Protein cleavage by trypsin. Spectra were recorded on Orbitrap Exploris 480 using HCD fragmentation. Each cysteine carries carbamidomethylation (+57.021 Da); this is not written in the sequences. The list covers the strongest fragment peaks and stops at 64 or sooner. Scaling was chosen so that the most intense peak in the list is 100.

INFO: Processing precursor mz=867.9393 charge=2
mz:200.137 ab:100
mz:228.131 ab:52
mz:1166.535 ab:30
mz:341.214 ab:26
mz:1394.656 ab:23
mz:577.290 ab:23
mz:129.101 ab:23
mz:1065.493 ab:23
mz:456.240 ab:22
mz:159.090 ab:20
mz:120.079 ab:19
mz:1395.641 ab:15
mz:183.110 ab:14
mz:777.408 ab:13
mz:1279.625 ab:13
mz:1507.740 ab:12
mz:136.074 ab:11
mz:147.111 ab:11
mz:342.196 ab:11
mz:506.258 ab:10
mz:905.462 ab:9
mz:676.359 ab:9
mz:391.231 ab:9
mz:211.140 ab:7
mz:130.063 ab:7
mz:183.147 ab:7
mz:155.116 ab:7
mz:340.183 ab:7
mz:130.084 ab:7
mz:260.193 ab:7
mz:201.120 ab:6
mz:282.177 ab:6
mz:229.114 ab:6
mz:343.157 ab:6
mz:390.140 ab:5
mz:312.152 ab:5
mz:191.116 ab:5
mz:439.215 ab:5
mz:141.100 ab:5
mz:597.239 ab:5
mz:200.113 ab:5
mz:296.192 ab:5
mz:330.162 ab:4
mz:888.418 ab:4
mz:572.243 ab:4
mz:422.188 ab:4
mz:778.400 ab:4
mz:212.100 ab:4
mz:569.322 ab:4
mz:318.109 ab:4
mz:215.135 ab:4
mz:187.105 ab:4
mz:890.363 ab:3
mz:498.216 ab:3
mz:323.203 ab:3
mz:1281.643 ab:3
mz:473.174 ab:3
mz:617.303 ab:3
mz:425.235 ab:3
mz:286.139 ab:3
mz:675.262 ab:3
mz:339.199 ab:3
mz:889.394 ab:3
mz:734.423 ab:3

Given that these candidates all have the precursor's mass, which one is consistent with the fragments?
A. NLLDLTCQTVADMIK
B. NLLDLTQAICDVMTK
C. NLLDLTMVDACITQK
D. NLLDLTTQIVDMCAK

A - NLLDLTCQTVADMIK. Matching the b and y ions to the spectrum gives 17 for A, 10 for B, 10 for C and 10 for D.

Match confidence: almost certain
Fragment ions:
  147.111 y1 +K
  260.193 y2 +I
  391.231 y3 +M
  506.258 y4 +D
  577.290 y5 +A
  676.359 y6 +V
  777.408 y7 +T
  905.462 y8 +Q
  1065.493 y9 +C
  1166.535 y10 +T
  1279.625 y11 +L
  1394.656 y12 +D
  1507.740 y13 +L
  228.131 b2 +NL
  341.214 b3 +L
  456.240 b4 +D
  569.322 b5 +L
  129.101 y1-H2O
  130.084 y1-NH3
  323.203 b3-H2O
  439.215 b4-NH3
  200.137 a2
  183.110 int. TV-H2O
  201.120 int. TV
  215.135 int. LT
  229.114 int. LD
  286.139 int. VAD
  312.152 int. DLT-H2O
  318.109 int. ADM
  330.162 int. DLT
  342.196 int. LLD
  390.140 int. TCQ